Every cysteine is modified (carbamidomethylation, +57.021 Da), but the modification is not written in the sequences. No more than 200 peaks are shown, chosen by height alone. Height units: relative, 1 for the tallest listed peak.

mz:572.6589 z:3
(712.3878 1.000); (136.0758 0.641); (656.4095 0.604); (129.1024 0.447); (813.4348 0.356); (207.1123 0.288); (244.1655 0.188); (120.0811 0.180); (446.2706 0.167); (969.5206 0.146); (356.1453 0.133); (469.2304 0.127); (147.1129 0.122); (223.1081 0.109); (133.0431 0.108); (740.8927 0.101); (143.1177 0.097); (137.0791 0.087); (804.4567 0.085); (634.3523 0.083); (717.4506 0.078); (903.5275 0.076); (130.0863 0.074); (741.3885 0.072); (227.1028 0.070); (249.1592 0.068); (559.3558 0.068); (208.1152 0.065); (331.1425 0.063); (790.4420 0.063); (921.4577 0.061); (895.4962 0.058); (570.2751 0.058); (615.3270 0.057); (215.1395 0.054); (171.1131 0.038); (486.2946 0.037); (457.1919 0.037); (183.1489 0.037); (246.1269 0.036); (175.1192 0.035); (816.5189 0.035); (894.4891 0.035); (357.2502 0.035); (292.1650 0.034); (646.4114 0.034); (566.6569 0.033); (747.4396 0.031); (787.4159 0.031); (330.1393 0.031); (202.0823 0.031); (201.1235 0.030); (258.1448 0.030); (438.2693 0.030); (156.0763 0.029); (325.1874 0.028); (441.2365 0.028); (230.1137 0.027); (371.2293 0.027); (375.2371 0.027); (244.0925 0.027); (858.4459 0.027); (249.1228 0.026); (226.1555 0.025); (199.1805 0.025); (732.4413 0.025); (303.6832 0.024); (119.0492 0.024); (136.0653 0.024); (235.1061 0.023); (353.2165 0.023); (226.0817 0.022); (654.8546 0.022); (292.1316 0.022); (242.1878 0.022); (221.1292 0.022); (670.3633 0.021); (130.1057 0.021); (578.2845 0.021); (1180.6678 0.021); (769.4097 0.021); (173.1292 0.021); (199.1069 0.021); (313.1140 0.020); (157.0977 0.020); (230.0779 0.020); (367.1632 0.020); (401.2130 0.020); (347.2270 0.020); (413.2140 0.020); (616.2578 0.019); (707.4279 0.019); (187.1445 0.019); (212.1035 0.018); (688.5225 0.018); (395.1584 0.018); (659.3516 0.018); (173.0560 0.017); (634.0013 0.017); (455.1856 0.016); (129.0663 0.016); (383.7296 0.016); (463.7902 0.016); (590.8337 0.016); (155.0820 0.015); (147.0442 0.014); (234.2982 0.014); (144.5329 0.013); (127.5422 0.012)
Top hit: YKQTLLGVTPEELPK
Match confidence: 99%
Mods: none | Calculated monoisotopic mass: 1714.9505 Da | Precursor error: +2.5 ppm | Matched intensity: 56% | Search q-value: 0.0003 | Source protein: Rho GDP-dissociation inhibitor 3 (NEMVEDRAFT_v1g170702, A7SHH6) | Organism: Nematostella vectensis
Annotation: y1-18 at 129.1024, y1-17 at 130.0863, y1-18 M+1 at 130.1057, imm Y at 136.0758, imm Y M+1 at 137.0791, int LG-28 at 143.1177, y1 at 147.1129, int GV at 157.0977, int LG at 171.1131, int VT-28 at 173.1292, int TL-28 at 187.1445, int TP at 199.1069, int VT at 201.1235, int QT-18 at 212.1035, int TL at 215.1395, y2-18 at 226.1555, int PE at 227.1028, int QT at 230.1137, y2 at 244.1655, int GVT at 258.1448, b2 at 292.1650, int PEE at 356.1453, y3 at 357.2502, int LGVT at 371.2293, int TPEE at 457.1919, int PEEL at 469.2304, y4 at 486.2946, parent-18^3 at 566.6569, y5 at 615.3270, b5 at 634.3523, y6 at 712.3878, b6 at 747.4396, b7 at 804.4567, y7 at 813.4348, y8-18 at 894.4891, b8 at 903.5275, y9 at 969.5206

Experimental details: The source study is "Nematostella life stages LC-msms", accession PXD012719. Material from Nematostella vectensis was analysed. Cleavage enzyme: trypsin. The peptides were measured on Q Exactive. Note that fragments of known charge are reported as if singly charged.